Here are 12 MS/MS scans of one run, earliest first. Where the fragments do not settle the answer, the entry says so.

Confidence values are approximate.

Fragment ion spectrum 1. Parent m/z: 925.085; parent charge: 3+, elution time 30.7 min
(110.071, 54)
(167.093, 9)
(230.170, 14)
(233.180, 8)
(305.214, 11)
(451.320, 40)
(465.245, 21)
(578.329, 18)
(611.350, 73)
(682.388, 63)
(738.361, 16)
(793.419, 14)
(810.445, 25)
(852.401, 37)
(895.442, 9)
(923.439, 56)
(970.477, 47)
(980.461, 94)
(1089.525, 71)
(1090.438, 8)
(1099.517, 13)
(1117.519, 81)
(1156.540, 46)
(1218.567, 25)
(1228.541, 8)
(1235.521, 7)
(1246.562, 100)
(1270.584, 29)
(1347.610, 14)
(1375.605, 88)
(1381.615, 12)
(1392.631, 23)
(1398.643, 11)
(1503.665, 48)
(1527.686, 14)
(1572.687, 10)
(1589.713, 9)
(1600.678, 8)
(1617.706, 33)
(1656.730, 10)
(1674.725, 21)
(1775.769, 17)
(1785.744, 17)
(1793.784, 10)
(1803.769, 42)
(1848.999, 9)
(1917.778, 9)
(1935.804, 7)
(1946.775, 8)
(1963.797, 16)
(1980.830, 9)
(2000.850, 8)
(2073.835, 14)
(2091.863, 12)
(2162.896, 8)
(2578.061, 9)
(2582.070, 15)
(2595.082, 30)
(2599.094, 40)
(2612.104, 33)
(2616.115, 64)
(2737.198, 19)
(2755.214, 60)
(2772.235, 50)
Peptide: (tmtpro)-C(cam)LC(cam)NAGHEEQNGEC(cam)QAC(cam)K(tmtpro)
Estimated probability: 0.99
Labelled peaks: 110.071 -> imm(H) | 305.214 -> tag ion | 451.320 -> y(1) | 465.245 -> b(1) | 578.329 -> b(2) | 611.350 -> y(2) | 682.388 -> y(3) | 738.361 -> b(3) | 793.419 -> y(4)-NH3 | 810.445 -> y(4) | 852.401 -> b(4) | 895.442 -> a(5) | 923.439 -> b(5) | 970.477 -> y(5) | 980.461 -> b(6) | 1089.525 -> a(7) | 1099.517 -> y(6) | 1117.519 -> b(7) | 1156.540 -> y(7) | 1218.567 -> a(8) | 1228.541 -> b(8)-H2O | 1246.562 -> b(8) | 1270.584 -> y(8) | 1347.610 -> a(9) | 1375.605 -> b(9) | 1381.615 -> y(9)-NH3 | 1398.643 -> y(9) | 1503.665 -> b(10) | 1527.686 -> y(10) | 1589.713 -> a(11) | 1600.678 -> b(11)-NH3 | 1617.706 -> b(11) | 1656.730 -> y(11) | 1674.725 -> b(12) | 1775.769 -> y(12)-H2O | 1785.744 -> b(13)-H2O | 1793.784 -> y(12) | 1803.769 -> b(13) | 1935.804 -> a(14) | 1946.775 -> b(14)-NH3 | 1963.797 -> b(14) | 2073.835 -> b(15)-H2O | 2091.863 -> b(15) | 2162.896 -> b(16)

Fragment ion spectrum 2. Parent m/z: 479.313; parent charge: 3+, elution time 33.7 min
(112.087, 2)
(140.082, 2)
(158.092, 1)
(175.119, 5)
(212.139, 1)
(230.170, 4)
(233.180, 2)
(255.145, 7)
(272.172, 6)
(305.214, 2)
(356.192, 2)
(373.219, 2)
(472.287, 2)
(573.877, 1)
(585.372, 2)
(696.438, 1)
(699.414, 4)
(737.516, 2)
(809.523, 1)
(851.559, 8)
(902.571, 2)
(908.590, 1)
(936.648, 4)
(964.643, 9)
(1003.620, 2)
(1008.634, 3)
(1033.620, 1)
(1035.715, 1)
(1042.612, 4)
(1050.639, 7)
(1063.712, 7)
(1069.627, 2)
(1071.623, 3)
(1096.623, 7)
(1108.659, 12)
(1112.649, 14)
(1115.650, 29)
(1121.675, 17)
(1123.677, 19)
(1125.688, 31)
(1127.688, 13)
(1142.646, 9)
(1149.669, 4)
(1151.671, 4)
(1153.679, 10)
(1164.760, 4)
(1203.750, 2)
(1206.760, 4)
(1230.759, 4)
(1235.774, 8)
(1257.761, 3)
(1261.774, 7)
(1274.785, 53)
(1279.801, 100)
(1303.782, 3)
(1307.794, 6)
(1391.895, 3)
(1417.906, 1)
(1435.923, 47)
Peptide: (tmtpro)-K(tmtpro)NIVTPR
Estimated probability: 0.90
Labelled peaks: 112.087 -> imm(R-NH3) | 158.092 -> y(1)-NH3 | 175.119 -> y(1) | 255.145 -> y(2)-NH3 | 272.172 -> y(2) | 305.214 -> tag ion | 356.192 -> y(3)-NH3 | 373.219 -> y(3) | 472.287 -> y(4) | 573.877 -> b(5)-H2O++ | 585.372 -> y(5) | 699.414 -> y(6) | 737.516 -> b(1) | 851.559 -> b(2) | 936.648 -> a(3) | 964.643 -> b(3) | 1035.715 -> a(4) | 1063.712 -> b(4) | 1164.760 -> b(5) | 1435.923 -> parent

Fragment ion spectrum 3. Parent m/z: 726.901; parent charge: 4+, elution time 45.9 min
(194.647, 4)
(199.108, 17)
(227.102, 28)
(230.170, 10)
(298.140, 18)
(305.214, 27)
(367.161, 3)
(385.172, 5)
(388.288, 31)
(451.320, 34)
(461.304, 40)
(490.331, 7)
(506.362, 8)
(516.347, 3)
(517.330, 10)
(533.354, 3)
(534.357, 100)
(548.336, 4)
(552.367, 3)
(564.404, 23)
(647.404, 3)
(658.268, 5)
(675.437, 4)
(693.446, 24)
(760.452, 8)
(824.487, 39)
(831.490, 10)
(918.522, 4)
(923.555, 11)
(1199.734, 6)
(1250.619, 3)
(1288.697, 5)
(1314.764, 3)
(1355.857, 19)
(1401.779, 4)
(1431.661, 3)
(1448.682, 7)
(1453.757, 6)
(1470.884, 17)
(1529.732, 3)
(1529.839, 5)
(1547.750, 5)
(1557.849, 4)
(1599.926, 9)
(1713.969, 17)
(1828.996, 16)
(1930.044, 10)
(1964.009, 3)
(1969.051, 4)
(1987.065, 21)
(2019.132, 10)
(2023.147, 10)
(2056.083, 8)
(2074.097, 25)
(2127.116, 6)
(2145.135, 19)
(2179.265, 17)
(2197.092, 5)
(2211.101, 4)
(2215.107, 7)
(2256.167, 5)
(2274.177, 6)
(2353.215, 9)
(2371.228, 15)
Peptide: TK(tmtpro)PEASGTDNEDK(tmtpro)VMEIK(tmtpro)
Estimated probability: 0.99
Labelled peaks: 199.108 -> PE-CO internal | 227.102 -> PE internal | 298.140 -> PEA internal | 305.214 -> tag ion | 385.172 -> PEAS internal | 451.320 -> y(1) | 506.362 -> a(2) | 516.347 -> b(2)-H2O | 517.330 -> b(2)-NH3 | 534.357 -> b(2) | 548.336 -> DK(tmtpro) internal | 564.404 -> y(2) | 647.404 -> DK(tmtpro)V internal | 675.437 -> y(3)-H2O | 693.446 -> y(3) | 760.452 -> b(4) | 824.487 -> y(4) | 831.490 -> b(5) | 918.522 -> b(6) | 923.555 -> y(5) | 1355.857 -> y(6) | 1470.884 -> y(7) | 1599.926 -> y(8) | 1713.969 -> y(9) | 1828.996 -> y(10) | 1930.044 -> y(11) | 1964.009 -> b(13)-H2O | 1969.051 -> y(12)-H2O | 1987.065 -> y(12) | 2056.083 -> y(13)-H2O | 2074.097 -> y(13) | 2127.116 -> y(14)-H2O | 2145.135 -> y(14) | 2256.167 -> y(15)-H2O | 2274.177 -> y(15) | 2353.215 -> y(16)-H2O | 2371.228 -> y(16)

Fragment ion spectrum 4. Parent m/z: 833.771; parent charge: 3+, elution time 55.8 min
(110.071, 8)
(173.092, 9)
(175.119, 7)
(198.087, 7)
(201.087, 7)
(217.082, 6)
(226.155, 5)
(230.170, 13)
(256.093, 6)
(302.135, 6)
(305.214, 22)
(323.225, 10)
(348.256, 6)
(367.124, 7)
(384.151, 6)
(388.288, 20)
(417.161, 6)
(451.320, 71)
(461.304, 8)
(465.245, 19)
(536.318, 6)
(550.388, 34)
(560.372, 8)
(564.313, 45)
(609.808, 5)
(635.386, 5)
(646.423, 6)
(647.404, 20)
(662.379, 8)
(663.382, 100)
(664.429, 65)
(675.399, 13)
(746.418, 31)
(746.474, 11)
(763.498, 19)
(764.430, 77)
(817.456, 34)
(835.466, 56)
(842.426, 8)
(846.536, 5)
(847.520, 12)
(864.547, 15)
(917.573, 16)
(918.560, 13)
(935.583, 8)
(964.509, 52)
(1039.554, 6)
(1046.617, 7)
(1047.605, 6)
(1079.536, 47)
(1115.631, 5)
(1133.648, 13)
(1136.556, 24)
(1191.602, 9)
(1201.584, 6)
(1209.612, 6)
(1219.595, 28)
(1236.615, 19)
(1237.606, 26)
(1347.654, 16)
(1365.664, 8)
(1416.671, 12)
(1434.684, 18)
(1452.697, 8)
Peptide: no confident match

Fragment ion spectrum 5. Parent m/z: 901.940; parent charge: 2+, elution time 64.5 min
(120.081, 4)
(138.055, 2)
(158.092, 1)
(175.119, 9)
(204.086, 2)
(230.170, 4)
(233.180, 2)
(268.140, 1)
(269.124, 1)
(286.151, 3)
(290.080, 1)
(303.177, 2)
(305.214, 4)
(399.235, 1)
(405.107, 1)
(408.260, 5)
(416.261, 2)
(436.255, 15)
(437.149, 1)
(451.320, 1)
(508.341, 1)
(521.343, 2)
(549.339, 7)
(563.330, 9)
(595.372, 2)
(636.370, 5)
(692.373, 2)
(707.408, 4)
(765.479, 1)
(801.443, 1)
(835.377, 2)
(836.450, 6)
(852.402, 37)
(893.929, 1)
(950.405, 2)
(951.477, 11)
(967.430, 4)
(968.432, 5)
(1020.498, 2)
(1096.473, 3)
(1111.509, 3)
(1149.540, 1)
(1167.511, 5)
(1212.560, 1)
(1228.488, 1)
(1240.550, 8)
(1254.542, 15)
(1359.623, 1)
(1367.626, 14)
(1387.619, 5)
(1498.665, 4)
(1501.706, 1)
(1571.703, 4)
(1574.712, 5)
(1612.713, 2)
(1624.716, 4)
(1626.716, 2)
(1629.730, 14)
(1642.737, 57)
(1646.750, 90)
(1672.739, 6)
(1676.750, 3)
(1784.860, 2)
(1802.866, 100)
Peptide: (tmtpro)-MISAEDC(cam)EFIQR
Estimated probability: 0.99
Labelled peaks: 120.081 -> imm(F) | 158.092 -> y(1)-NH3 | 175.119 -> y(1) | 286.151 -> y(2)-NH3 | 303.177 -> y(2) | 305.214 -> tag ion | 399.235 -> y(3)-NH3 | 405.107 -> EDC(cam) internal | 408.260 -> a(1) | 416.261 -> y(3) | 436.255 -> b(1) | 437.149 -> C(cam)EF internal | 521.343 -> a(2) | 549.339 -> b(2) | 563.330 -> y(4) | 636.370 -> b(3) | 692.373 -> y(5) | 707.408 -> b(4) | 835.377 -> y(6)-NH3 | 836.450 -> b(5) | 852.402 -> y(6) | 950.405 -> y(7)-NH3 | 951.477 -> b(6) | 967.430 -> y(7) | 968.432 -> y(7) isotope | 1096.473 -> y(8) | 1111.509 -> b(7) | 1167.511 -> y(9) | 1212.560 -> a(8) | 1240.550 -> b(8) | 1254.542 -> y(10) | 1359.623 -> a(9) | 1367.626 -> y(11) | 1387.619 -> b(9) | 1802.866 -> parent

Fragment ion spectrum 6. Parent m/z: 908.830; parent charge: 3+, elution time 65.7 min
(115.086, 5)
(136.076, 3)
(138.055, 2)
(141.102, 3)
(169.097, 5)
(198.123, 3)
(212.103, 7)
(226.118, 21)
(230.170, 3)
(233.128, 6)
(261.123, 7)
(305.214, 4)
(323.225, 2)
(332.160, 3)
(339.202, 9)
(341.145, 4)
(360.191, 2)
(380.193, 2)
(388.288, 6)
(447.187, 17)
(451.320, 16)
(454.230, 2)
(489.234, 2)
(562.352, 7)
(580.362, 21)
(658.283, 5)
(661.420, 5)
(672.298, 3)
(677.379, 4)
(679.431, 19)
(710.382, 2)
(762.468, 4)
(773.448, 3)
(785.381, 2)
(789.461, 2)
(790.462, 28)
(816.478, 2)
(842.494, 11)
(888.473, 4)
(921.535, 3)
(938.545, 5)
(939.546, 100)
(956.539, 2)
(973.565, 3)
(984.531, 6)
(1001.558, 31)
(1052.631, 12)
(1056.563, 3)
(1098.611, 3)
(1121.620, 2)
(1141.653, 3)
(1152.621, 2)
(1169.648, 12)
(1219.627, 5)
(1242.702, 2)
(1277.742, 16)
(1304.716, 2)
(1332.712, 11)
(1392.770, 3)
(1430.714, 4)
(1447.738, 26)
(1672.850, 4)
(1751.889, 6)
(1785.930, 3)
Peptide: LDK(tmtpro)EPNPAYDPQLPYVEK(tmtpro)
Estimated probability: 0.99
Labelled peaks: 136.076 -> imm(Y) | 141.102 -> PA-CO internal | 169.097 -> PA internal | 198.123 -> PQ-CO internal | 212.103 -> PN internal | 226.118 -> PQ internal | 233.128 -> PY-CO internal | 261.123 -> PY internal | 305.214 -> tag ion | 332.160 -> PAY internal | 339.202 -> PQL internal | 341.145 -> EPN internal | 360.191 -> PYV internal | 380.193 -> PNPA internal | 447.187 -> PAYD internal | 451.320 -> y(1) | 454.230 -> DPQL internal | 489.234 -> PYVE internal | 562.352 -> y(2)-H2O | 580.362 -> y(2) | 658.283 -> PNPAYD internal | 661.420 -> b(3) | 672.298 -> PAYDPQ internal | 677.379 -> DK(tmtpro)E internal | 679.431 -> y(3) | 762.468 -> a(4) | 773.448 -> K(tmtpro)EPN internal | 790.462 -> b(4) | 842.494 -> y(4) | 921.535 -> y(5)-H2O | 939.546 -> y(5) | 973.565 -> a(6) | 984.531 -> b(6)-NH3 | 1001.558 -> b(6) | 1052.631 -> y(6) | 1098.611 -> b(7) | 1141.653 -> a(8) | 1152.621 -> b(8)-NH3 | 1169.648 -> b(8) | 1277.742 -> y(8) | 1304.716 -> a(9) | 1332.712 -> b(9) | 1392.770 -> y(9) | 1430.714 -> b(10)-NH3 | 1447.738 -> b(10) | 1672.850 -> b(12) | 1785.930 -> b(13)

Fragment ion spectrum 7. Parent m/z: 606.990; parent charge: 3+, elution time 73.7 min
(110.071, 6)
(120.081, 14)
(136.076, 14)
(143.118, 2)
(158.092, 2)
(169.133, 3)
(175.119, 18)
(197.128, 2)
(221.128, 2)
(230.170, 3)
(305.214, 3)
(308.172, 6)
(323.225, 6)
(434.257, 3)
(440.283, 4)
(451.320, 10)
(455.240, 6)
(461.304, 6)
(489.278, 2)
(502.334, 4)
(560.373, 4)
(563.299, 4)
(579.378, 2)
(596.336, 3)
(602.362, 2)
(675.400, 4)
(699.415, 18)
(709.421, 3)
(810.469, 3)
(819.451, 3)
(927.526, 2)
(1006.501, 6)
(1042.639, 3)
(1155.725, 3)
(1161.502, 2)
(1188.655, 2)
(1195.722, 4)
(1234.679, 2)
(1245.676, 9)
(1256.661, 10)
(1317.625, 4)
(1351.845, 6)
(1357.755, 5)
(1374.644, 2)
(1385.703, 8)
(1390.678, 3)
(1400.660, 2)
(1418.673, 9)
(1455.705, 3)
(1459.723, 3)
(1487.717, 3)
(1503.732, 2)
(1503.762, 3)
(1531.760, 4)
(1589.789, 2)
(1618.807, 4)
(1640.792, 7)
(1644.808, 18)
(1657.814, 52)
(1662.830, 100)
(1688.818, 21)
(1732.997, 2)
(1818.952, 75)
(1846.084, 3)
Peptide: (tmtpro)-EELAQQYETILR + a sodium ion in place of a proton (+21.982 Da) (site open)
Estimated probability: 0.40
Labelled peaks: 136.076 -> imm(Y) | 158.092 -> y(1)-NH3 | 175.119 -> y(1) | 305.214 -> tag ion | 434.257 -> b(1) | 502.334 -> y(4) | 563.299 -> b(2) | 1256.661 -> y(10) | 1317.625 -> b(8) | 1385.703 -> y(11) | 1390.678 -> a(9) | 1400.660 -> b(9)-H2O | 1418.673 -> b(9) | 1503.762 -> a(10) | 1531.760 -> b(10) | 1818.952 -> parent

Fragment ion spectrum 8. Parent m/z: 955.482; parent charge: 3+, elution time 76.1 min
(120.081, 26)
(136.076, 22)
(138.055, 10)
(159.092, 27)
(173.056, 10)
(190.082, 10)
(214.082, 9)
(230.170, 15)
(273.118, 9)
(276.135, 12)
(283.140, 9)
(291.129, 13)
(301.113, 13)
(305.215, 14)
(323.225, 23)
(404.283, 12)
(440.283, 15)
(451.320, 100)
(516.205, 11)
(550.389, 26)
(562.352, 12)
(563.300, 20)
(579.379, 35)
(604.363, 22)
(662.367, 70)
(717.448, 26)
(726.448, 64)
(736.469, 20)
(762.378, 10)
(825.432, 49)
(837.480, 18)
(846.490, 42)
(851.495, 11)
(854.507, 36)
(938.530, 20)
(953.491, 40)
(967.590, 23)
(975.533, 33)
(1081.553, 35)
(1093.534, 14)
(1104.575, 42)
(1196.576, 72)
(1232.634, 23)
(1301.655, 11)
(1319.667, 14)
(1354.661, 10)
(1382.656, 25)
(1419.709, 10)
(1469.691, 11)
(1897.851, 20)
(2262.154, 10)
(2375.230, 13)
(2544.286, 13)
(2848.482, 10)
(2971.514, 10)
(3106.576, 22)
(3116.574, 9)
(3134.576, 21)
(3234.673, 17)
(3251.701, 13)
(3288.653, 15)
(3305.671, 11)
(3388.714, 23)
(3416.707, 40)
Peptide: (tmtpro)-EEVYQQDWSQN(deam)NALQFQK(tmtpro)
Estimated probability: 0.45
Competing matches: (tmtpro)-EEVYQQDWSQNN(deam)ALQFQK(tmtpro) (prob. 0.35); (tmtpro)-EEVYQQDWSQ(deam)NNALQFQK(tmtpro) (prob. 0.10)
Labelled peaks, assuming the first: 120.081 -> imm(F) | 136.076 -> imm(Y) | 159.092 -> imm(W) | 276.135 -> QF internal | 301.113 -> N(deam)NA internal | 305.215 -> tag ion | 451.320 -> y(1) | 562.352 -> y(2)-NH3 | 563.300 -> b(2) | 579.379 -> y(2) | 662.367 -> b(3) | 726.448 -> y(3) | 825.432 -> b(4) | 837.480 -> y(4)-NH3 | 854.507 -> y(4) | 953.491 -> b(5) | 967.590 -> y(5) | 1081.553 -> b(6) | 1093.534 -> y(15)-NH3++ | 1196.576 -> b(7) | 1354.661 -> a(8) | 1382.656 -> b(8) | 1469.691 -> b(9) | 1897.851 -> b(13)

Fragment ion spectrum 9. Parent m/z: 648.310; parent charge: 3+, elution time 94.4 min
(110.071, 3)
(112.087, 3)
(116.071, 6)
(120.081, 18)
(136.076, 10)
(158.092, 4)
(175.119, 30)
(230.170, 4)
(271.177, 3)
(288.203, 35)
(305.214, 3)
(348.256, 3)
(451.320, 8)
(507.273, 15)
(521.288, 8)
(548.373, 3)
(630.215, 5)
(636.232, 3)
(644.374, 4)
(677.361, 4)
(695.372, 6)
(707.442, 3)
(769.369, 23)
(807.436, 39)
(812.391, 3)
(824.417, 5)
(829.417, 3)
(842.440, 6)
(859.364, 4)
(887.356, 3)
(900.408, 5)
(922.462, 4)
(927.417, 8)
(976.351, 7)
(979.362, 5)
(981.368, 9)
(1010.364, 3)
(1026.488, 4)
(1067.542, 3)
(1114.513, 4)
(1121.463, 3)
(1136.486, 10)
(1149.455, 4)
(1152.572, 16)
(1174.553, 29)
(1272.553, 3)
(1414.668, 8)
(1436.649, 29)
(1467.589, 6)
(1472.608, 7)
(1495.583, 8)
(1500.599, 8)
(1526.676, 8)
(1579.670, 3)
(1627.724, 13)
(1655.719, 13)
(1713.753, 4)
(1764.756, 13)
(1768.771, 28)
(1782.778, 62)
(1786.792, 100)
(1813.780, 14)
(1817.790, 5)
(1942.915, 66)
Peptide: (tmtpro)-SDFDMVDYLNELR + a sodium ion in place of a proton (+21.982 Da) (site open)
Estimated probability: 0.90
Labelled peaks: 112.087 -> imm(R-NH3) | 120.081 -> imm(F) | 136.076 -> imm(Y) | 158.092 -> y(1)-NH3 | 175.119 -> y(1) | 271.177 -> y(2)-NH3 | 288.203 -> y(2) | 305.214 -> tag ion | 507.273 -> b(2) | 644.374 -> y(5) | 769.369 -> b(4) | 807.436 -> y(6) | 900.408 -> b(5) | 927.417 -> y(7)-NH3 | 1026.488 -> y(8)-NH3 | 1136.486 -> b(7) | 1174.553 -> y(9) | 1272.553 -> y(10)-NH3 | 1436.649 -> y(11) | 1526.676 -> b(10) | 1627.724 -> a(11) | 1655.719 -> b(11) | 1942.915 -> parent

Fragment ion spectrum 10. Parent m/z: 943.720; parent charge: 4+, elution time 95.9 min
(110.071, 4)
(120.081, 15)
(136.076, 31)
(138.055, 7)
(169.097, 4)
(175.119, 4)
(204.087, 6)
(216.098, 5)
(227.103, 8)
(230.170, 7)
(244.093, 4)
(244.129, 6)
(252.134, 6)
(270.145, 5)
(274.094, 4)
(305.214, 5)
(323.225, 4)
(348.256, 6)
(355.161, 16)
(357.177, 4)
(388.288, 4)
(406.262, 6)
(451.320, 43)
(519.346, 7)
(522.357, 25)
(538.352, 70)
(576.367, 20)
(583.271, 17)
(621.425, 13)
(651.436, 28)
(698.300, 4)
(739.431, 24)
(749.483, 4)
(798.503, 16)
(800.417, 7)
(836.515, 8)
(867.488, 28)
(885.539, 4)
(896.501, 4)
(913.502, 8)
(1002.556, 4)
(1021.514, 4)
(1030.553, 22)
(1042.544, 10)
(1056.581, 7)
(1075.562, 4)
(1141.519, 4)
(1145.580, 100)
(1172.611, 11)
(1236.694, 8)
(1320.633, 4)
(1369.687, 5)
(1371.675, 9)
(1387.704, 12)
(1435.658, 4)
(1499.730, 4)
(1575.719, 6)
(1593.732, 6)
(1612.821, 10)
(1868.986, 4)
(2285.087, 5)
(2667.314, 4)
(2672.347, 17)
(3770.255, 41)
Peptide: (tmtpro)-TLGYQYDPEQLDLAENMVSQN(deam)DGSFISK(tmtpro)
Estimated probability: 0.95
Labelled peaks: 120.081 -> imm(F) | 136.076 -> imm(Y) | 216.098 -> SQ internal | 227.103 -> PE internal | 244.093 -> EN internal | 305.214 -> tag ion | 355.161 -> PEQ internal | 357.177 -> QLD internal | 406.262 -> b(1) | 451.320 -> y(1) | 519.346 -> b(2) | 538.352 -> y(2) | 576.367 -> b(3) | 583.271 -> PEQLD internal | 651.436 -> y(3) | 739.431 -> b(4) | 798.503 -> y(4) | 867.488 -> b(5) | 885.539 -> y(5) | 1002.556 -> a(6) | 1030.553 -> b(6) | 1145.580 -> b(7) | 1172.611 -> y(8) | 1369.687 -> y(10)-H2O | 1371.675 -> b(9) | 1387.704 -> y(10) | 1499.730 -> b(10) | 1612.821 -> b(11)

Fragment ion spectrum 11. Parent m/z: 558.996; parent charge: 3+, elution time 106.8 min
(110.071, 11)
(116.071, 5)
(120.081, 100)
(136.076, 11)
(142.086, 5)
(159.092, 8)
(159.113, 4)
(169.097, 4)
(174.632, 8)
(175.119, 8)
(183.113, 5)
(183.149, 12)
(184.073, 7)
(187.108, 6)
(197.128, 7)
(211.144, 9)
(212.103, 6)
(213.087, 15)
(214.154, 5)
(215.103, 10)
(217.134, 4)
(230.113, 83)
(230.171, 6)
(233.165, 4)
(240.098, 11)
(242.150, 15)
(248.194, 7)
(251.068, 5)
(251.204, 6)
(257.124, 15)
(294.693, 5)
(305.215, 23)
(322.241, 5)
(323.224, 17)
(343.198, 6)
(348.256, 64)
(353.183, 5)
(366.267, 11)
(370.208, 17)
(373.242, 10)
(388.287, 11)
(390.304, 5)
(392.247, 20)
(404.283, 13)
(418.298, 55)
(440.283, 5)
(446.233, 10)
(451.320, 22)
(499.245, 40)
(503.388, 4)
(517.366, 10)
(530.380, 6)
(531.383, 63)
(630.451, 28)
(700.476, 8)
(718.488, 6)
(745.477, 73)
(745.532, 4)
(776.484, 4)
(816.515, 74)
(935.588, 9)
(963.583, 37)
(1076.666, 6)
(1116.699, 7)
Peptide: (tmtpro)-LIVDAFLQQLPN
Estimated probability: 0.99
Labelled peaks: 120.081 -> imm(F) | 183.149 -> LP-CO internal | 187.108 -> VD-CO internal | 211.144 -> LP internal | 212.103 -> y(2)-H2O | 213.087 -> y(2)-NH3 | 214.154 -> LQ-CO internal | 215.103 -> VD internal | 230.113 -> y(2) | 242.150 -> LQ internal | 257.124 -> QQ internal | 305.215 -> tag ion | 343.198 -> y(3) | 370.208 -> LQQ internal | 390.304 -> a(1) | 418.298 -> b(1) | 503.388 -> a(2) | 531.383 -> b(2) | 630.451 -> b(3) | 745.477 -> b(4) | 816.515 -> b(5) | 935.588 -> a(6) | 963.583 -> b(6) | 1076.666 -> b(7)

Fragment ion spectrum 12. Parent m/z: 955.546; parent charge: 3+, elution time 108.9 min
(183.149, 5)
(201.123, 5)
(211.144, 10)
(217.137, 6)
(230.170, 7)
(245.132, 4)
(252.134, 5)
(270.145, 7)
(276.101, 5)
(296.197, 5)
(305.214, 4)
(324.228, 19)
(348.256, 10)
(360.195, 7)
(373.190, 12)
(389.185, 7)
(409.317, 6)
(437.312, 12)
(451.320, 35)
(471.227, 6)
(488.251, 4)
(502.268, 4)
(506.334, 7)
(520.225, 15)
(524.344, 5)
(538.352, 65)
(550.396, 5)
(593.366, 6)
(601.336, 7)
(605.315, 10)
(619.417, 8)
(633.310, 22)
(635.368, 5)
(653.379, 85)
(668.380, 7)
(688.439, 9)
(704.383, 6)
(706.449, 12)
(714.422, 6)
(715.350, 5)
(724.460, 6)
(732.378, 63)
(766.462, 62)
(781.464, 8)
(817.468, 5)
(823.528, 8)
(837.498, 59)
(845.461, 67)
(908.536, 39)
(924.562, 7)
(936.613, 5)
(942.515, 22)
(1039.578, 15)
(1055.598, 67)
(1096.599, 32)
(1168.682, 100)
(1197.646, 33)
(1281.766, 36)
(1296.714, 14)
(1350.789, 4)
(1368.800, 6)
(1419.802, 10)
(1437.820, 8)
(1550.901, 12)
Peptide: MLQM(ox)LVLPLIISSLVTGMAALDSK(tmtpro)
Estimated probability: 0.90
Competing matches: M(ox)LQMLVLPLIISSLVTGMAALDSK(tmtpro) (prob. 0.05)
The peaks do not settle the modification site.
Labelled peaks, assuming the first: 183.149 -> LP-CO internal | 201.123 -> IS internal | 211.144 -> LP internal | 217.137 -> a(2) | 245.132 -> b(2) | 276.101 -> QM(ox) internal | 305.214 -> tag ion | 324.228 -> LPL internal | 360.195 -> M(ox)LV internal | 373.190 -> b(3) | 389.185 -> LQM(ox) internal | 437.312 -> LPLI internal | 451.320 -> y(1) | 488.251 -> QM(ox)LV internal | 502.268 -> LQM(ox)L internal | 520.225 -> b(4) | 524.344 -> PLIIS internal | 538.352 -> y(2) | 605.315 -> a(5) | 633.310 -> b(5) | 635.368 -> y(3)-H2O | 653.379 -> y(3) | 668.380 -> b(6)-CH4SO | 704.383 -> a(6) | 715.350 -> b(6)-NH3 | 732.378 -> b(6) | 766.462 -> y(4) | 781.464 -> b(7)-CH4SO | 817.468 -> a(7) | 837.498 -> y(5) | 845.461 -> b(7) | 908.536 -> y(6) | 942.515 -> b(8) | 1039.578 -> y(7) | 1055.598 -> b(9) | 1096.599 -> y(8) | 1168.682 -> b(10) | 1197.646 -> y(9) | 1281.766 -> b(11) | 1296.714 -> y(10) | 1350.789 -> b(12)-H2O | 1368.800 -> b(12) | 1437.820 -> b(13)-H2O | 1550.901 -> b(14)-H2O

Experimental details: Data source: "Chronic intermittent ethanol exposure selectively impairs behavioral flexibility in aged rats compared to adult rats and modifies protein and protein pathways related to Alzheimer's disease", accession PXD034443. This one is from Rattus norvegicus. Experimental condition: material: hippocampus; time: young adult (8 weeks old at start); tmt mix: ethanol gavage and water gavage rats; fraction: 18. Proteins were cut into peptides with trypsin. The data come from Q Exactive HF.